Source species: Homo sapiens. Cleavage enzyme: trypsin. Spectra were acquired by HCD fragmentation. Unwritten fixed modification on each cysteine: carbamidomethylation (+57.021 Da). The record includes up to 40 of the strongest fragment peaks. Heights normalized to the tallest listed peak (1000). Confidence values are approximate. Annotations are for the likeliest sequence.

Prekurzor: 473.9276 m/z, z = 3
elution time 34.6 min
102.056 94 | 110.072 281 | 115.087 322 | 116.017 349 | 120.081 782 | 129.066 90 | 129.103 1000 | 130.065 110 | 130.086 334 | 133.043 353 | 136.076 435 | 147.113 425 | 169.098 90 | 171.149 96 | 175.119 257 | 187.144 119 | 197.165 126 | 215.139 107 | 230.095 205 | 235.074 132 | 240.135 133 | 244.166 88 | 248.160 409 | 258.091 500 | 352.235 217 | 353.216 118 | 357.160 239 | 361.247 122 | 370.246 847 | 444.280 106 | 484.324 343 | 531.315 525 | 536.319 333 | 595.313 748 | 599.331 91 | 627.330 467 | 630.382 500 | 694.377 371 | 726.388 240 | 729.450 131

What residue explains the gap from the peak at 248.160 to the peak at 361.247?
A residue mass of 113.084, that of leucine or isoleucine (L/I), matches the observed gap of 113.087.

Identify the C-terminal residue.
K (lysine).

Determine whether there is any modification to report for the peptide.
Yes, the following: oxidation on M9.

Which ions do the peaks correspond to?
147.113 y1 +K; 248.160 y2 +T; 361.247 y3 +L; 595.313 y5 +SM[Oxidation]; 694.377 y6 +V; 370.246 b3 +KQI; 627.330 b5 +PC; 726.388 b6 +V; 129.103 y1-H2O; 130.086 y1-NH3; 444.280 y4-CH4SO; 531.315 y5-CH4SO; 630.382 y6-CH4SO; 729.450 y7-CH4SO; 240.135 b2-NH3; 120.081 b2-H2O^2; 352.235 b3-H2O; 353.216 b3-NH3; 599.331 a5; 187.144 LT-CO internal; 215.139 LT internal; 230.095 PC-CO internal; 235.074 SM[Oxidation] internal; 258.091 PC internal; 357.160 PCV internal; 133.043 imm. C(cam)

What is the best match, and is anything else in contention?
  KQIPCVVSM[Oxidation]LTK: 99%

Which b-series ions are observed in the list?
b3, b5 and b6.

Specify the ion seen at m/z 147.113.
m/z 147.113 is due to y1, that is, the last residue (K), charge 1+.